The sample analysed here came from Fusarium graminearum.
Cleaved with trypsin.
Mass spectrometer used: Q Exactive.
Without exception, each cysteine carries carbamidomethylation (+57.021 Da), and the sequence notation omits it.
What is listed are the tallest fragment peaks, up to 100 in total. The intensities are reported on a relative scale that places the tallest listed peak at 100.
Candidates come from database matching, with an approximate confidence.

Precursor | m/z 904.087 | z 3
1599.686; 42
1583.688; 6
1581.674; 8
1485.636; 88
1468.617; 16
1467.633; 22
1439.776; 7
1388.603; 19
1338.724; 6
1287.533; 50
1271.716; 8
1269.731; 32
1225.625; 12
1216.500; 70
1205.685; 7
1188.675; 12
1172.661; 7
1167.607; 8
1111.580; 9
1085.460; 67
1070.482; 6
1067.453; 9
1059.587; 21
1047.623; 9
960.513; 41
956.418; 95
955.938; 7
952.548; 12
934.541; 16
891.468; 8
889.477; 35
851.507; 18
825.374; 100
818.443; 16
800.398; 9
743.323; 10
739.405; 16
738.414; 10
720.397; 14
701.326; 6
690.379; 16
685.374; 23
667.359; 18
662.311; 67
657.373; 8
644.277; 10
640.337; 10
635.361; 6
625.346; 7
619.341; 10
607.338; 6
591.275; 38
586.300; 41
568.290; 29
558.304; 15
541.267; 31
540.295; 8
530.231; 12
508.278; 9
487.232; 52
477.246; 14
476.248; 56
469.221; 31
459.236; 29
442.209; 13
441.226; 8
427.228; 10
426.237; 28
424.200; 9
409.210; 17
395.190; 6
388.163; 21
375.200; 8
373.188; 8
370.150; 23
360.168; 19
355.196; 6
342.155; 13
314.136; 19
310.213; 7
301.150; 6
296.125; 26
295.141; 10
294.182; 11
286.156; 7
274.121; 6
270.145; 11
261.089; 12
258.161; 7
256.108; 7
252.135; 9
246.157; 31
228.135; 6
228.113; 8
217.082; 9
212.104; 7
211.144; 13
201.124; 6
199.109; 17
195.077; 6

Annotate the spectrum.
246.157 is y_2 +AR | 375.200 is y_3 +E | 476.248 is y_4 +T | 591.275 is y_5 +D | 662.311 is y_6 +A | 825.374 is y_7 +Y | 956.418 is y_8 +M | 1085.460 is y_9 +E | 1216.500 is y_10 +M | 1287.533 is y_11 +A | 644.277 is y_11 2+ | 1485.636 is y_13 +PT | 743.323 is y_13 2+ | 1599.686 is y_14 +N | 955.938 is y_17 2+ +PTI | 388.163 is b_4 | 487.232 is b_5 +V | 586.300 is b_6 +V | 685.374 is b_7 +V | 800.398 is b_8 +D | 1111.580 is b_11 +PTI | 1225.625 is b_12 +N | 1067.453 is y_9-H2O | 1467.633 is y_13-H2O | 1468.617 is y_13-NH3 | 1581.674 is y_14-H2O | 370.150 is b_4-H2O | 469.221 is b_5-H2O | 568.290 is b_6-H2O | 667.359 is b_7-H2O | 360.168 is a_4 | 459.236 is a_5 | 558.304 is a_6 | 657.373 is a_7 | 199.109 is int. PT | 212.104 is int. NP | 217.082 is int. DT | 228.135 is int. IN | 252.135 is int. PTA-H2O | 256.108 is int. SW-H2O | 258.161 is int. WV-CO | 261.089 is int. ME | 270.145 is int. PTA | 274.121 is int. SW | 286.156 is int. WV | 296.125 is int. DPT-H2O | 314.136 is int. DPT | 373.188 is int. SWV | 426.237 is int. PTIN | 530.231 is int. PTAME

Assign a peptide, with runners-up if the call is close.
GGSWVVVDPTINPTAMEMYADTEAR, near certain

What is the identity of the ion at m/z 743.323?
m/z 743.323 represents y_13 2+, namely the last 13 residues (PTAMEMYADTEAR), charge 2+.

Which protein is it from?
Biotin carboxylase (MDCFG202_LOCUS409169, A0A9N8RJ53, Gibberella zeae), residues 2033 to 2057 (other genes whose proteins hold it: 1).

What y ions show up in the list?
y2, y3, y4, y5, y6, y7, y8, y9, y10, y11, y13, y14 and y17.